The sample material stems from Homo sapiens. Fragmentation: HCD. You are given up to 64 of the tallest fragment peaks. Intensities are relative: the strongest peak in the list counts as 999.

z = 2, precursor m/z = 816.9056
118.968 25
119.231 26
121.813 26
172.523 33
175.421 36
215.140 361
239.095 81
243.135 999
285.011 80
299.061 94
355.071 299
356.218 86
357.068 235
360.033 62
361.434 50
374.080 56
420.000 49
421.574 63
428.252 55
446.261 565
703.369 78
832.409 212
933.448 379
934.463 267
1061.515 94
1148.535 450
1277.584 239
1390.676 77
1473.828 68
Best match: LEIESQTEEQPTTK
ID confidence: firm
Chemical formula: C68H113N17O29
Monoisotopic mass: 1631.7890 Da
Intensity explained: 70%
Protein: U3 small nucleolar RNA-associated protein 6 homolog (UTP6, Q9NYH9)
Species: Homo sapiens
Measured neutral mass: 1631.797 Da
Residues whose order the peaks leave open: L1-E2, E9-Q10, P11-K14
Ion assignments: 215.14 -> a2, 243.14 -> b2, 356.22 -> b3, 428.25 -> y4-H2O, 446.26 -> y4, 703.37 -> y6, 832.41 -> y7, 933.45 -> y8, 1061.52 -> y9, 1148.54 -> y10, 1277.58 -> y11, 1390.68 -> y12